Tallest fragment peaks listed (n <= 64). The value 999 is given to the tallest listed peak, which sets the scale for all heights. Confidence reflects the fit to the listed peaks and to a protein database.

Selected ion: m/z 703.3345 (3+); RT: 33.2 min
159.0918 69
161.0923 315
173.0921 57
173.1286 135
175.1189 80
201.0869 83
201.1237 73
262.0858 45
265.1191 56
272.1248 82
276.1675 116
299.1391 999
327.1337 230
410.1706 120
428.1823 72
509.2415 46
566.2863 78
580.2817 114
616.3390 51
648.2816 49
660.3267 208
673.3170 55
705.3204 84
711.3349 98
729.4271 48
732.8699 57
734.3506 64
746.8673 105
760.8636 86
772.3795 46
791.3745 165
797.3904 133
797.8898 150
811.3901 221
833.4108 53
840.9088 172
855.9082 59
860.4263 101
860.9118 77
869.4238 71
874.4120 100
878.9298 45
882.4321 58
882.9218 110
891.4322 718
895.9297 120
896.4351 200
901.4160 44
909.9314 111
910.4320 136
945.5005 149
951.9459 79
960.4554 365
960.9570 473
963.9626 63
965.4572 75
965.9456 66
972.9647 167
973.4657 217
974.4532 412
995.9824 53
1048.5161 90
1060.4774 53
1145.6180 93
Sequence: YYTVFDRDNNRVGFAEAA [firm, 99%]
Mods: none
Elemental formula: C94H134N26O30
Precursor mass error: +2.7 ppm
From protein: Cathepsin D (CTSD, P07339)
Position in protein: 393-410
Labelled peaks: y2+ 161.0923, y10+ 1048.5161, y12++ 660.3267, y14++ 791.3745, y15++ 840.9088, y16++ 891.4322, y17++ 972.9647, b2+ 327.1337, b3+ 428.1823, b8+ 1060.4774, b14++ 874.4120, b15++ 909.9314, b16++ 974.4532, y3-H2O+ 272.1248, y16-H2O++ 882.4321, y16-NH3++ 882.9218, y17-H2O++ 963.9626, b3-H2O+ 410.1706, b4-H2O+ 509.2415, b15-NH3++ 901.4160, b16-H2O++ 965.4572, b16-NH3++ 965.9456, a2+ 299.1391, AE-CO internal 173.0921, TV-CO internal 173.1286, AE internal 201.0869, TV internal 201.1237, YT internal 265.1191, b15++ isotope 910.4320, y17++ isotope 973.4657

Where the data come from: Sample origin: Homo sapiens. The method of fragmentation was HCD.